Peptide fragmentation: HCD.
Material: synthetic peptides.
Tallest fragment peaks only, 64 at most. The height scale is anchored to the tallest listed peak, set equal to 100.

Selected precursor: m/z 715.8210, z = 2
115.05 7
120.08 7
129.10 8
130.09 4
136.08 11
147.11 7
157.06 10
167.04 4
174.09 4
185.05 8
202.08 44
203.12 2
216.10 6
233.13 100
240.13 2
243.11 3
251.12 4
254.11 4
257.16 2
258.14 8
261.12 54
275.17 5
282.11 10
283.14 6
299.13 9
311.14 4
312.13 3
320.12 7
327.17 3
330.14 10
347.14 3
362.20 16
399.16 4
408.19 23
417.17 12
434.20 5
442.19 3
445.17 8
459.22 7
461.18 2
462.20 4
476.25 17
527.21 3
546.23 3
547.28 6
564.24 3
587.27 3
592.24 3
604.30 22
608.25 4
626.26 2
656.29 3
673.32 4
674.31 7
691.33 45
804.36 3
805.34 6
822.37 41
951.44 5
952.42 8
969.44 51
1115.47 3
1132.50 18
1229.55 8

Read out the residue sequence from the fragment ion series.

The precursor, m/z 715.8210 with charge state 2+, has neutral mass 1429.627 Da.

y series, read from the C-terminus, beginning at water plus a proton (19.018):
y1 147.11: +128.09 = K
y2 275.17: +128.06 = Q
y3 362.20: +87.03 = S
y4 476.25: +114.05 = N
y5 547.28: +71.03 = A
y6 604.30: +57.02 = G
y7 691.33: +87.03 = S
y8 822.37: +131.04 = M
y9 969.44: +147.07 = F
y10 1132.50: +163.06 = Y
y11 1229.55: +97.05 = P
Step from the last y ion to MH+: 201.08 = tentatively N + S, order unknown

Series: b; read from: N-terminus; start: a proton (1.007):
b2 202.08: +201.07 = tentatively N + S, order unknown
b3 299.13: +97.05 = P
b4 462.20: +163.07 = Y

Combined: [201.07 Da]PYFMSGANSQK. These steps give only the mass of each gap.

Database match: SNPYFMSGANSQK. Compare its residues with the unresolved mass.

SN accounts for the 201.07 gap (calc. 201.075).
Calculated mass 1429.630 Da; observed 1429.627 Da.

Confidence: very strong, 99%
Fragment assignments:
internal PY-CO	233.13
internal PY	261.12
y9	969.44
y7	691.33
b2	202.08
y8	822.37
internal PYF	408.19
y6	604.30
y10	1132.50
y4	476.25
y3	362.20
imm Y	136.08
internal NSQ	330.14
b3-NH3	282.11
b3	299.13
y11	1229.55
b2-NH3	185.05
b4-NH3	445.17
y1-H2O	129.10
y9-NH3	952.42
y2-NH3	258.14
y7-NH3	674.31
imm F	120.08
y1	147.11
y4-NH3	459.22
y5	547.28
y8-NH3	805.34
internal YF-CO	283.14
internal SQ	216.10
y2	275.17
a4	434.20
a2	174.09
internal YF	311.14
y7-H2O	673.32
y1-NH3	130.09
b4	462.20
b5-NH3	592.24
y8-H2O	804.36
y6-NH3	587.27
internal MSGA	347.14
internal NSQ-H2O	312.13
y10-NH3	1115.47
internal GAN	243.11
y2-H2O	257.16
internal PYFMS	626.26